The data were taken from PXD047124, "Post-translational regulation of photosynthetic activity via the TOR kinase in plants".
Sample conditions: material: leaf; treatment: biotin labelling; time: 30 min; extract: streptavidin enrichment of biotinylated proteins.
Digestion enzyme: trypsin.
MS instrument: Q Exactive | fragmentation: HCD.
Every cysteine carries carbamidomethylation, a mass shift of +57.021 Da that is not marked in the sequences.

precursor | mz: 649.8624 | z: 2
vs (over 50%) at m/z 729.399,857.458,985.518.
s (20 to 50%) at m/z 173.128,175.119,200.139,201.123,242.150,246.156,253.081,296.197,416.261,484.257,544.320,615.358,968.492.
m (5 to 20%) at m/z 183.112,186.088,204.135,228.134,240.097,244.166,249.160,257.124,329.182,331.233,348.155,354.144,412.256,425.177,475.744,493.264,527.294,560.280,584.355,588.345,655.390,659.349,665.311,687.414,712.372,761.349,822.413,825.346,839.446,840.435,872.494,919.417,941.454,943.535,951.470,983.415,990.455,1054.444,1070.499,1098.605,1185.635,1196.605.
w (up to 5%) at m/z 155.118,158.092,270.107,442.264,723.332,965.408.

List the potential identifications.
  LSIQQNAQGLAR - near certain

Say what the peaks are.
857.458: y8; 985.518: y9; 729.399: y7; 615.358: y6; 416.261: y4; 968.492: y9-NH3; 201.123: b2; 173.128: a2; 544.320: y5; 242.150: int IQ; 296.197: b3-H2O; 175.119: y1; 246.156: y2; 840.435: y8-NH3; 1098.605: y10; 183.112: b2-H2O; 1185.635: y11; 257.124: int QQ; 329.182: int SIQ; 527.294: y5-NH3; 186.088: int NA; 493.264: y9^2+; 712.372: y7-NH3; 442.264: b4; 158.092: y1-NH3

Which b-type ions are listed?
b2 and b4.

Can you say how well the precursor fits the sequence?
The calculated m/z is 649.8624, so the error is 0.0 ppm.

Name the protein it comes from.
Fructose-bisphosphate aldolase (LOC104245697, A0A1U7YCG5, Nicotiana sylvestris), residues 157 to 168 (other genes whose proteins hold it: 2).